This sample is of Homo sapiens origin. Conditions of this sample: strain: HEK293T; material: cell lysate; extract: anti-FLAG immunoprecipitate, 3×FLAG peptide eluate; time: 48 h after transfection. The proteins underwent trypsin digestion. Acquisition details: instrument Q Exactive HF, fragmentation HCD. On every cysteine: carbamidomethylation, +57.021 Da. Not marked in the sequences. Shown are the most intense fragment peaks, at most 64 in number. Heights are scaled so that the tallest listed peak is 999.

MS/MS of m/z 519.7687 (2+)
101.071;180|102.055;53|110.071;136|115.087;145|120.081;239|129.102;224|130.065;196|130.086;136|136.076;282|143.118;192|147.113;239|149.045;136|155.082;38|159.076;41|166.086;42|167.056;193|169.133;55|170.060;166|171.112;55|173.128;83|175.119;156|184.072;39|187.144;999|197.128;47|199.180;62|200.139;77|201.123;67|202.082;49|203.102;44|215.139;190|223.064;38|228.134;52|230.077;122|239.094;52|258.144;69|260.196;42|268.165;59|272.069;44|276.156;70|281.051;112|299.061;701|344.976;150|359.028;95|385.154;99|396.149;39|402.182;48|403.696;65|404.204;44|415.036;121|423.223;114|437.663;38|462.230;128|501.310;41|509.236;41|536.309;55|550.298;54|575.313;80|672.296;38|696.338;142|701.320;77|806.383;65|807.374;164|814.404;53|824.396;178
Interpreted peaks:
y1 +K	147.11
y2 +E	276.16
y3 +F	423.22
y4 +L	536.31
y5 +C	696.34
y6 +Q	824.40
b2 +TL	215.14
y1-18	129.10
y1-17	130.09
y2-18	258.14
y6-18	806.38
y6-17	807.37
y6-18(2+)	403.70
b2-18	197.13
a2	187.14
internal LQC	402.18
Imm-Q	101.07
Imm-E	102.06
Imm-F	120.08
Sequence: TLQCLFEK
How sure: 99%
Mods: only the fixed ones | Formula: C46H75N11O14S | Explained intensity: 42% | Cleavages seen: 6 of 7 | Protein's organism: Homo sapiens | Neutral mass: 1037.523 Da | Order not shown by the fragments: T1-L2